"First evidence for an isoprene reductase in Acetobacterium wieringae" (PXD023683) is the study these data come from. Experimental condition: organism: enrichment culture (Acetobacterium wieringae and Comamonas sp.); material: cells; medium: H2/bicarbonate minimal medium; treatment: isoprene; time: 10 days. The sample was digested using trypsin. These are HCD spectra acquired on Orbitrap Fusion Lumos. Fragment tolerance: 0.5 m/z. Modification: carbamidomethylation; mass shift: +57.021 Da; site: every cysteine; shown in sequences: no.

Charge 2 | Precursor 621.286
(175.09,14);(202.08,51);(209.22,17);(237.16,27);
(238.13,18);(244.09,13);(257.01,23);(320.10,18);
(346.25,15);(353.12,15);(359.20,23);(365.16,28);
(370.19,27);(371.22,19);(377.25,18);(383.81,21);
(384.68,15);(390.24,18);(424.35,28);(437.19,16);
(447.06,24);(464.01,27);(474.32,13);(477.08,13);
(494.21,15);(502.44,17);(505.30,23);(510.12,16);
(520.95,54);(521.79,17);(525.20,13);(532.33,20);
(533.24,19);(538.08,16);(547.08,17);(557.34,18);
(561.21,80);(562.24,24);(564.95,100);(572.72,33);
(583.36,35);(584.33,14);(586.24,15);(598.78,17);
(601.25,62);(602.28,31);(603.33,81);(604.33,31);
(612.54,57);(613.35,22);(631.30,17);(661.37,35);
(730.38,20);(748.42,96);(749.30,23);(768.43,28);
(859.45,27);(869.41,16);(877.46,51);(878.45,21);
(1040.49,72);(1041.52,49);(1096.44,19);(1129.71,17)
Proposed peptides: {"SNYESGVDKDK": "high"}
Mods: none; Molecular formula: C51H80N14O22; Calculated mass: 1240.5572 Da; Cleavages seen: 7 of 10; Stretches of unproven order: S1-N2, K9-K11
Ions assigned: 390.24: y3, 505.30: y4, 604.33: y5, 661.37: y6, 748.42: y7, 877.46: y8, 1040.49: y9, 520.95: y9^2+, 202.08: b2, 365.16: b3, 494.21: b4, 730.38: y7-18, 859.45: y8-18, 612.54: p-18^2+, 749.30: y7 M+1, 878.45: y8 M+1, 1041.52: y9 M+1